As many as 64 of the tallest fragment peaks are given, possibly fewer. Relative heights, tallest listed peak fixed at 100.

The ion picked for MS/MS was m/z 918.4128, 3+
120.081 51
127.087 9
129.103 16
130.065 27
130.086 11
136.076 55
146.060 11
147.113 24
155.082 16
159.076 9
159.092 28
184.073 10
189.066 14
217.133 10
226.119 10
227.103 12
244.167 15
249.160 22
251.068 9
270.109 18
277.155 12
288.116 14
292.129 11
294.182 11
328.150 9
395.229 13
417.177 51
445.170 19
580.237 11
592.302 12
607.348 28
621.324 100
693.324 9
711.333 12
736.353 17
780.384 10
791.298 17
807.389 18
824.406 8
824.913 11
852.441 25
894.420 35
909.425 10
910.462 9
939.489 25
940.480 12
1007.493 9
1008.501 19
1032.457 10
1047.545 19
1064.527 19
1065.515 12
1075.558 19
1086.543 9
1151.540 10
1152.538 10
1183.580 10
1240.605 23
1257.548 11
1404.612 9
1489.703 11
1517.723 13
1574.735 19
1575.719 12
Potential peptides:
1. YLTGEFPGDYGWDTSGLSADPETFK, probability 0.99
Precursor error: -0.5 ppm | Share of listed intensity explained: 51% | Cleavages seen: 10 of 24 | Taxon: Chlorella vulgaris | Measured neutral mass: 2752.217 Da | Termini: one end was not made by the enzyme | Order not fixed by the main ion series: Y1-L2, T3-F6, P7-S15, G16-L17, P21-E22
Identified fragments: 147.113 (y1) | 294.182 (y2) | 395.229 (y3) | 621.324 (y5) | 736.353 (y6) | 807.389 (y7) | 894.420 (y8) | 1064.527 (y10) | 277.155 (b2) | 711.333 (b6) | 129.103 (y1-H2O) | 130.086 (y1-NH3) | 693.324 (b6-H2O) | 249.160 (a2) | 127.087 (internal-PG-CO) | 155.082 (internal-PG) | 159.076 (internal-TG) | 227.103 (internal-PE) | 270.109 (internal-PGD) | 328.150 (internal-PET) | 417.177 (internal-FPGD) | 120.081 (immonium F) | 136.076 (immonium Y) | 159.092 (immonium W)

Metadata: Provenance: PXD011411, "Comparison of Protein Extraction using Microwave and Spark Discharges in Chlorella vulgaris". The sample derives from Chlorella vulgaris. Sample details: material: whole cells; treatment: spark discharge; extract: pellet; time: directly processed. Protein cleavage by trypsin. Spectra were recorded on Q Exactive using HCD fragmentation.